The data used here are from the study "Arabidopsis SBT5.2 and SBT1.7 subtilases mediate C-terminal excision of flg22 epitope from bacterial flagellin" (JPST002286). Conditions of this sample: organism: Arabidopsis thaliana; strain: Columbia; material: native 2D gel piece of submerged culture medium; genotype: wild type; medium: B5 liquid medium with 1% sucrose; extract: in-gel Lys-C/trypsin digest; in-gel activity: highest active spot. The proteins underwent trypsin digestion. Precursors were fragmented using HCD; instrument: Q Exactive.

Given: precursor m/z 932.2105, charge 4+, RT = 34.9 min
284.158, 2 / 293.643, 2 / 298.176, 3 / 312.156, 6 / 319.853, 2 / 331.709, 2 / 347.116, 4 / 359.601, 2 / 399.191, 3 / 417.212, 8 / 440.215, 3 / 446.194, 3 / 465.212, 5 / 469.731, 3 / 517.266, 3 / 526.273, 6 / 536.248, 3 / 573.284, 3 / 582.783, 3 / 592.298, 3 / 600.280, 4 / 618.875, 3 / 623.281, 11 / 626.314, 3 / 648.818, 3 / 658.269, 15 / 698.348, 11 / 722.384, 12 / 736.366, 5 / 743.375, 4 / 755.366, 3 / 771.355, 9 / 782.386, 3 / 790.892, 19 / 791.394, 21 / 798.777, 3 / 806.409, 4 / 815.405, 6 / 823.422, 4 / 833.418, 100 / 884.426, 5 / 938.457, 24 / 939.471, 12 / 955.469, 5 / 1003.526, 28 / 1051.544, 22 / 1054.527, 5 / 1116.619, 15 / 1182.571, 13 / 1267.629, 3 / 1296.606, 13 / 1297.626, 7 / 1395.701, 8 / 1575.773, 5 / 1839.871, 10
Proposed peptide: RYSTTITDLMNVNAMGAPDVSSGDILAVPLSAC(+57.02)ASK, probability 90%
Precursor mass error: +0.5 ppm; Share of listed intensity explained: 78%; Bond coverage: 17 of 35
Fragment ions:
int. PLS 298.176
int. PDV 312.156
y8++ 417.212
y4 465.212
b8++ 469.731
b9-H2O++ 517.266
b9++ 526.273
y5 536.248
b10-H2O++ 582.783
int. PLSAC(+57.02)A 600.280
y6 623.281
b11++ 648.818
b12++ 698.348
b6 722.384
y7 736.366
b13++ 755.366
b14-NH3++ 782.386
b14++ 790.892
b14++ isotope 791.394
b7-NH3 806.409
y8-H2O 815.405
b7 823.422
y8 833.418
b8 938.457
y10 1003.526
b9 1051.544
y11 1116.619
b10 1182.571
b11 1296.606
b12 1395.701
b17 1839.871